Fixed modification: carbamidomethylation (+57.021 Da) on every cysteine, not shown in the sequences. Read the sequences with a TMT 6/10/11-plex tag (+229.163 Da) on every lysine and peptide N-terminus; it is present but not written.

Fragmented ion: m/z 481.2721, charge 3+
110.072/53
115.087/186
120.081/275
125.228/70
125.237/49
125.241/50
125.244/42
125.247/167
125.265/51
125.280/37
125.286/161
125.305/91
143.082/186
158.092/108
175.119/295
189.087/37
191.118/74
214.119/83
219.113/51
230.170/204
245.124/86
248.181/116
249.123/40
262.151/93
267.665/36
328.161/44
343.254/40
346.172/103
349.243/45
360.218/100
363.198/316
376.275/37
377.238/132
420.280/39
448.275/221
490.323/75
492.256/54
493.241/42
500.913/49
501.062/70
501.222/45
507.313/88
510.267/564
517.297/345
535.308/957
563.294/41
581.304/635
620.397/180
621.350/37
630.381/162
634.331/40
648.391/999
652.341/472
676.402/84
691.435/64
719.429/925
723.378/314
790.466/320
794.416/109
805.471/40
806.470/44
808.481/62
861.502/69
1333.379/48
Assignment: FASLAAAAFTSR (firm)
Modifications: only the fixed ones; Chemical formula: C63[13C]4H105N16[15N]O18; Calculated mass: 1440.7928 Da; Precursor error: +1.2 ppm; Bonds covered: 11 of 11; Source protein: Phosphoglucomutase 2 (PGM2, A0A8C5D2K1); Protein's organism: Gadus morhua; Observed mass: 1440.794 Da; Residues the ladder does not order: none
Ion assignments: 115.087: internal AA-CO, 120.081: imm(F), 143.082: internal AA, 158.092: y1-NH3+, 175.119: y1+, 189.087: internal TS, 191.118: internal AF-CO, 214.119: internal AAA, 219.113: internal AF, 230.170: intact tag, 245.124: y2-NH3+, 249.123: internal FT, 262.151: y2+, 346.172: y3-NH3+, 349.243: a1+, 363.198: y3+, 377.238: b1+, 420.280: a2+, 448.275: b2+, 492.256: y4-H2O+, 493.241: y4-NH3+, 507.313: a3+, 510.267: y4+, 517.297: b3-H2O+, 535.308: b3+, 563.294: y5-H2O+, 581.304: y5+, 620.397: a4+, 630.381: b4-H2O+, 634.331: y6-H2O+, 648.391: b4+, 652.341: y6+, 691.435: a5+, 719.429: b5+, 723.378: y7+, 790.466: b6+, 794.416: y8+, 861.502: b7+

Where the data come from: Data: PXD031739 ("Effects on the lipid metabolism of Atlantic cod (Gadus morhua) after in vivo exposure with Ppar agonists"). Sample origin: Gadus morhua. The sample: material: liver. Proteolysis was carried out with trypsin. Note that the data were acquired on Q Exactive with HCD fragmentation.